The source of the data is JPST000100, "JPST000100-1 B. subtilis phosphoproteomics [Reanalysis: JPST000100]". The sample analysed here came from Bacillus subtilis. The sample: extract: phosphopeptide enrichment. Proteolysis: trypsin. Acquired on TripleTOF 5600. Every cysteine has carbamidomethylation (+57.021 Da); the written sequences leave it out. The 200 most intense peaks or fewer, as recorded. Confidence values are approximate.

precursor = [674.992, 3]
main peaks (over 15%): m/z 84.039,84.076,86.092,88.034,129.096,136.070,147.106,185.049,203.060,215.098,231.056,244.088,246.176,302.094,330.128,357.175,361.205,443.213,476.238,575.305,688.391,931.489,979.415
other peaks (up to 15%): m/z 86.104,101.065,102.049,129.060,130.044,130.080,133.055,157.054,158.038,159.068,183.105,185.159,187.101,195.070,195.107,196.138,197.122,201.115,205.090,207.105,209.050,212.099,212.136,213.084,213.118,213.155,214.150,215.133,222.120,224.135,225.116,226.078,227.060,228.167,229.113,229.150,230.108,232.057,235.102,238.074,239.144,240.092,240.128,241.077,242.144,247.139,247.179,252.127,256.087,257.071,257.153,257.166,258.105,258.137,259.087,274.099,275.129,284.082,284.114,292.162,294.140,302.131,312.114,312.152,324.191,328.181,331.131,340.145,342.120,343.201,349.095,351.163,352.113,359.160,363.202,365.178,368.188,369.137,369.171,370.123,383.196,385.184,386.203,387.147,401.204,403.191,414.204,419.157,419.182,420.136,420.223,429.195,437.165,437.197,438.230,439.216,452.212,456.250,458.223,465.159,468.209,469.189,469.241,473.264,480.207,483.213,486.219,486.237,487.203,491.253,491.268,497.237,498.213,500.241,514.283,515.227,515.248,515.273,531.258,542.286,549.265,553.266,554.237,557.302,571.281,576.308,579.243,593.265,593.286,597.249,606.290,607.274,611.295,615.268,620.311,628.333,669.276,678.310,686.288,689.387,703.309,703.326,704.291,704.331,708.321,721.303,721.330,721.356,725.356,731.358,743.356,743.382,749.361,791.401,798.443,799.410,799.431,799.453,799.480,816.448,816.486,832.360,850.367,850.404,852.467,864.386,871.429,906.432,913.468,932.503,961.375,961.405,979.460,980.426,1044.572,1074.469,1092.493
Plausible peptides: {"N[Deamidated]DAYKQEELDQIVDDVK": "confident"}
PTMs: deamidation on N1 | Molecular formula: C86H135N21O35 | Monoisotopic mass: 2021.9429 Da | Cleavages seen: 12 of 16 | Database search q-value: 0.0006
Fragment assignments: int(VDD) at 330.128 | y5 at 575.305 | b3 at 302.094 | y4 at 476.238 | y6 at 688.391 | int(LDQ) at 357.175 | b8 at 979.415 | int(IVDD) at 443.213 | y8 at 931.489 | y3 at 361.205 | b4 at 465.159 | a4 at 437.165 | b7 at 850.367 | int(KQEE) at 515.248 | b6-H2O at 703.309 | int(YKQ) at 420.223 | y7-NH3 at 799.410 | a3 at 274.099 | int(KQE) at 386.203 | b6 at 721.303 | y7 at 816.448 | b5 at 593.265 | y4-H2O at 458.223 | y5 13C at 576.308 | b7-H2O at 832.360 | b6-NH3 at 704.291 | b8 13C at 980.426 | y8-H2O at 913.468 | y4-NH3^2 at 230.108 | b8-H2O at 961.405 | int(DQIV) at 456.250 | y3-H2O at 343.201 | y9 at 1044.572 | y5-H2O at 557.302 | y7-H2O at 798.443 | int(YKQE) at 549.265 | b9 at 1092.493 | int(VDD) 13C at 331.131 | int(ELDQ) at 486.219 | int(EELD) at 487.203 | b9-H2O at 1074.469 | int(AYK) at 363.202